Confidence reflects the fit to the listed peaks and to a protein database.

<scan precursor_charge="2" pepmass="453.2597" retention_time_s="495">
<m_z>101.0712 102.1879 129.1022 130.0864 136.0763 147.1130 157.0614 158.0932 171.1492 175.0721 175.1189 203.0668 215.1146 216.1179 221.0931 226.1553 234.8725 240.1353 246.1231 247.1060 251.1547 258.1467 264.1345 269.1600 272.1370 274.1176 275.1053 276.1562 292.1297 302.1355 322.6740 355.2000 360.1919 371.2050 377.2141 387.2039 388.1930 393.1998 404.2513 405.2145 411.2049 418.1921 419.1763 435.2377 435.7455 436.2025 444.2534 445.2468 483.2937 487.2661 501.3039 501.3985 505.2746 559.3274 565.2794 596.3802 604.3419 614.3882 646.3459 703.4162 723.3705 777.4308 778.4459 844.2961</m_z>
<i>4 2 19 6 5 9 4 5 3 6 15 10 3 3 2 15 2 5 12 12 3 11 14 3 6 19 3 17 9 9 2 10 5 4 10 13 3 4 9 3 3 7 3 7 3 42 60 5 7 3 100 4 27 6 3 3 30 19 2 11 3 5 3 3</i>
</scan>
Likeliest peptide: QYIPKEK (confident)
PTMs: none | Molecular formula: C42H68N10O12 | Explained intensity: 55% | Bond coverage: 5 of 6 | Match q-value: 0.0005
Matched peaks: {"501.3039": "y4+", "444.2534": "p-H2O++", "614.3882": "y5+", "129.1022": "y1-H2O+", "274.1176": "b2-H2O+", "276.1562": "y2+", "226.1553": "int(PK)", "264.1345": "a2+", "387.2039": "b3-H2O+", "258.1467": "y2-H2O+", "355.2000": "int(PKE)", "147.1130": "y1+", "292.1297": "b2+", "404.2513": "y3+", "483.2937": "y4-H2O+", "130.0864": "y1-NH3+", "136.0763": "Imm-Y", "101.0712": "a1+", "371.2050": "b6-H2O++", "405.2145": "b3+", "275.1053": "b2-NH3+", "251.1547": "y4++", "596.3802": "y5-H2O+"}

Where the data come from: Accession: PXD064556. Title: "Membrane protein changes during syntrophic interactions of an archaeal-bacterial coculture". Organisms in this study: Nitratidesulfovibrio vulgaris str. Hildenborough and Methanococcus maripaludis S2. Sample conditions: treatment: monoculture; material: whole cells; medium: CCMA medium, anaerobic, 37 °C; time: stationary phase. The peptides come from proteins digested with trypsin. Instrument used: Orbitrap Exploris 480. Fragmentation used: HCD.